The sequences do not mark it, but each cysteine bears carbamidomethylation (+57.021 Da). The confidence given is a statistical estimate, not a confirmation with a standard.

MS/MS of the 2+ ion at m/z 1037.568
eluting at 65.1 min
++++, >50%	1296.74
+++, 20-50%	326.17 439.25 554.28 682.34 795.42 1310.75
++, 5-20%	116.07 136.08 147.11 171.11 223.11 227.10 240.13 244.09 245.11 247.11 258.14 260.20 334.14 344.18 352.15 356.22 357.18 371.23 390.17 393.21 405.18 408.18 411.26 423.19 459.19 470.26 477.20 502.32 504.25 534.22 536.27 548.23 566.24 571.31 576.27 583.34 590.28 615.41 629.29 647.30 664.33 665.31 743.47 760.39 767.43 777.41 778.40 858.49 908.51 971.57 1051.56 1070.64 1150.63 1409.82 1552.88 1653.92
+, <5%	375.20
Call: VASYTE[Methyl]IPEVIDQLLEIK
Estimated confidence: 90%
Theoretical neutral mass: 2073.1245 Da; Bonds covered: 14 of 17; Observed mass: 2073.121 Da; Order not shown by the fragments: V1-A2, P8-E9, L15-E16
Peaks accounted for: 1296.74: y11+; 326.17: internal PEV; 682.34: internal PEVIDQ; 439.25: internal IPEV; 554.28: internal PEVID; 334.14: internal SYT-H2O; 357.18: internal IDQ; 647.30: b6-H2O+; 171.11: b2+; 1409.82: y12+; 470.26: internal IDQL; 136.08: Y immonium; 665.31: b6+; 240.13: b3-H2O+; 258.14: b3+; 743.47: y6+; 390.17: internal YTE[Methyl]-H2O; 260.20: y2+; 352.15: internal SYT; 971.57: y8+; 502.32: y4+; 504.25: b5-H2O+; 1070.64: y9+; 858.49: y7+; 423.19: internal ASYT; 778.40: b7+; 1552.88: y13+; 615.41: y5+; 760.39: b7-H2O+; 408.18: internal YTE[Methyl]; 371.23: y3-H2O+; 1653.92: y14+; 356.22: internal LLE; 147.11: y1+

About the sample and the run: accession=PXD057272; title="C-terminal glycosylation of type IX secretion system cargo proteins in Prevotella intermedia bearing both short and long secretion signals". organism=Prevotella intermedia ATCC 25611 = DSM 20706. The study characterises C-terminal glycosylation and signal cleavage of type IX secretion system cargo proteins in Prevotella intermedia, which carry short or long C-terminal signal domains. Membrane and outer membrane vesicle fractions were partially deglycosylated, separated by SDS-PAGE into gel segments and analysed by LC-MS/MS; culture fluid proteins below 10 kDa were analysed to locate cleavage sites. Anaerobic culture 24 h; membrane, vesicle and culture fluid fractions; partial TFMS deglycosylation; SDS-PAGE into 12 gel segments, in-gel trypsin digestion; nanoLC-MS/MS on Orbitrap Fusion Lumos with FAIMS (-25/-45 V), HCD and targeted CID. Conditions of this sample: strain: ATCC 25611; medium: brain-heart infusion and tryptic soy broth with hemin, vitamin K and cysteine; time: 24 h growth. Enzyme: trypsin. Note that the instrument was Orbitrap Fusion Lumos.